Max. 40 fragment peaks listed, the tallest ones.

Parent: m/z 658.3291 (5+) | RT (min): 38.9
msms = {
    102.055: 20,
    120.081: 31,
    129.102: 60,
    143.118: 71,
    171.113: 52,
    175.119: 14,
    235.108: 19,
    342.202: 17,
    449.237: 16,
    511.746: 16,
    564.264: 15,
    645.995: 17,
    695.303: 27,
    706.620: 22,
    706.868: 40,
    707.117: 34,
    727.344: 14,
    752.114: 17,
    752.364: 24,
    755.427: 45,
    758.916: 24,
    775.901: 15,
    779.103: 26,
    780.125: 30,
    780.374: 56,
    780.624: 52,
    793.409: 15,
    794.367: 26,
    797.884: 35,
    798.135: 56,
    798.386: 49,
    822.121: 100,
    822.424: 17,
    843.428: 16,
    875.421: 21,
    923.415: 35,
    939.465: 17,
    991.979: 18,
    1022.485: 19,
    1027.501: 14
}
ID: VALVDHNEFSQAVKGVEEAEIVEVMDHHR 0.90
PTMs: none
Monoisotopic mass: 3286.6041 Da
Intensity explained: 33%
Backbone bonds with an ion: 10 of 28
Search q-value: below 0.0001
Protein match: inorganic diphosphatase (Amuc_1225, B2URG5)
Organism: Akkermansia muciniphila
Measured neutral mass: 3286.609 Da
Order taken from the database: V1-A2, L3-V13, G15-I21
Ions assigned:
| m/z | ion |
|---|---|
| 175.119 | y1 |
| 449.237 | y3 |
| 564.264 | y4 |
| 695.303 | y5 |
| 794.367 | y6 |
| 923.415 | y7 |
| 1022.485 | y8 |
| 511.746 | y8^2 |
| 875.421 | y15^2 |
| 939.465 | y16^2 |
| 171.113 | b2 |
| 143.118 | a2 |
| 342.202 | internal EIV |
| 102.055 | imm E |
| 120.081 | imm F |

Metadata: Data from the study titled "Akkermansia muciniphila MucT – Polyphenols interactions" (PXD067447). The specimen is from Akkermansia muciniphila ATCC BAA-835. Recorded for this sample: strain: MucT (ATCC BAA-835); material: cells; medium: basal medium; treatment: vehicle control; time: 12 h. Proteolysis: trypsin. How were the spectra acquired? On Orbitrap Exploris 480, using HCD.